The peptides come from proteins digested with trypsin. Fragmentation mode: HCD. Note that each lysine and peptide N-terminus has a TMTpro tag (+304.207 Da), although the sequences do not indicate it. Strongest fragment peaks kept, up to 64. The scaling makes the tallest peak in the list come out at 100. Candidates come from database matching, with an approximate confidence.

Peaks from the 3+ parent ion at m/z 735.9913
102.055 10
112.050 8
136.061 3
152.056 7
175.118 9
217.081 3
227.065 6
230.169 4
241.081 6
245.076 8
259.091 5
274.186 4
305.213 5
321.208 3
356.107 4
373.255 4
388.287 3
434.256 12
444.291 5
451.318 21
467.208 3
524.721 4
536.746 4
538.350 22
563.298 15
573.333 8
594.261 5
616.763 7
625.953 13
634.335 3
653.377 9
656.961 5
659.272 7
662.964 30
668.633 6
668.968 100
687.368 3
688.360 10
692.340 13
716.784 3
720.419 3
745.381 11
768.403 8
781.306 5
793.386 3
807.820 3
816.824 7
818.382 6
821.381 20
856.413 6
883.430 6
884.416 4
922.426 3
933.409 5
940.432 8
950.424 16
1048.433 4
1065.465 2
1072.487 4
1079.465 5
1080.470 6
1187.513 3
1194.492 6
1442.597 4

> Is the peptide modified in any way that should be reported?
No modification to report.

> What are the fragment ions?
451.318 → y1 +K
538.350 → y2 +S
653.377 → y3 +D
768.403 → y4 +D
883.430 → y5 +D
434.256 → b1 +E
563.298 → b2 +E
692.340 → b3 +E
821.381 → b4 +E
950.424 → b5 +E
1079.465 → b6 +E
1194.492 → b7 +D
793.386 → a4
922.426 → a5
102.055 → imm E
305.213 → whole tag
1080.470 → b6 isotope

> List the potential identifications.
EEEEEEDEDDDSK
Estimated confidence: 99%

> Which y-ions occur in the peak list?
y1, y2, y3, y4 and y5.

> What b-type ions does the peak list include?
b1, b2, b3, b4, b5, b6 and b7.